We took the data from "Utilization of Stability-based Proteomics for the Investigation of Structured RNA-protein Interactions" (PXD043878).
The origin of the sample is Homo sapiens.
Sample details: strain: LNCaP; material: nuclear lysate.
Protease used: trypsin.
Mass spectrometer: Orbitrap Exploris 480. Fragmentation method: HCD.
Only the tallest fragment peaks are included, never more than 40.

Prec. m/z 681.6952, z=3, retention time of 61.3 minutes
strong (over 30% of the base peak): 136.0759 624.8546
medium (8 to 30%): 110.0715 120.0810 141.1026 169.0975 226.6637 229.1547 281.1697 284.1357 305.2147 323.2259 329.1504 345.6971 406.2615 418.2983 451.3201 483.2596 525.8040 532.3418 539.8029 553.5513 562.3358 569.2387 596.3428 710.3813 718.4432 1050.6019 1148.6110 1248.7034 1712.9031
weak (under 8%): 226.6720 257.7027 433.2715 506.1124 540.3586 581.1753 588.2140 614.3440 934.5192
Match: [TMTpro]-RNDFQLIGIQDGYLS
Confidence: doubtful, 35%
Peak annotations: 120.0810 (immonium F), 136.0759 (immonium Y), 305.2147 (intact tag), 345.6971 (b3²⁺), 483.2596 (b5²⁺), 539.8029 (b6²⁺), 596.3428 (b7²⁺), 624.8546 (b8²⁺), 1248.7034 (b8)